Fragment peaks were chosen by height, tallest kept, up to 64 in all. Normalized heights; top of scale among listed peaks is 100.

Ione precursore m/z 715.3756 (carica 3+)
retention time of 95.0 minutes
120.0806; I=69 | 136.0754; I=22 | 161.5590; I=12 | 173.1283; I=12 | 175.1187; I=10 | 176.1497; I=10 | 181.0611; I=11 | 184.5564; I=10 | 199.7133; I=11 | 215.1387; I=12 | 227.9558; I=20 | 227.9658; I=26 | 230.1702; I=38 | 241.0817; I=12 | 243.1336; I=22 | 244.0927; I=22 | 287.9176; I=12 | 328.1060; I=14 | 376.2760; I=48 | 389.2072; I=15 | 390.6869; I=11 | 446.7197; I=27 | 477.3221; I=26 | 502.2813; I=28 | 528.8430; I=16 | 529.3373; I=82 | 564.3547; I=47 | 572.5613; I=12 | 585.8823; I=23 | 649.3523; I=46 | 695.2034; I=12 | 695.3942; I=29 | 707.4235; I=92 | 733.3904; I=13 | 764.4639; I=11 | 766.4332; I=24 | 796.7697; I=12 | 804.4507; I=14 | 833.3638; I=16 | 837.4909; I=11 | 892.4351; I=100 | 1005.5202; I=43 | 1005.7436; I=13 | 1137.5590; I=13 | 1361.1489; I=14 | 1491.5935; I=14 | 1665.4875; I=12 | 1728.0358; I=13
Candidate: [TMT6plex]-ASNFQDLMLEAMSTK[TMT6plex]
Conf.: confident
Lower-ranked matches: none
Modifications: a TMT 6/10/11-plex tag on the N-terminus and a TMT 6/10/11-plex tag on K15; Elemental formula: C87[13C]8H156N20[15N]2O29S2; Mass error: -0.4 ppm; Intensity explained: 42%; Backbone bonds with an ion: 9 of 14; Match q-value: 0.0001; Taxon: Drosophila melanogaster; Residues whose order the peaks leave open: A1-N3, Q5-D6, M8-E10
Peak identities: {"b6": 892.44, "immonium F": 120.08, "y1": 376.28, "y3": 564.35, "b4": 649.35, "b7": 1005.52, "cleaved tag": 230.17, "y4": 695.39, "b3": 502.28, "y2": 477.32, "y5": 766.43}

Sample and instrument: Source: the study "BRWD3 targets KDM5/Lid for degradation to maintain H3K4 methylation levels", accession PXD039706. Origin (species): Drosophila melanogaster. Sample conditions: material: embryos; time: 18-24 h after egg laying; extract: anti-HA immunoprecipitation; mixed conditions: BRWD3-HA IP and Oregon-R control IP, 3 replicates each. Digested with trypsin. MS2 spectra: HCD, acquired on Orbitrap Fusion.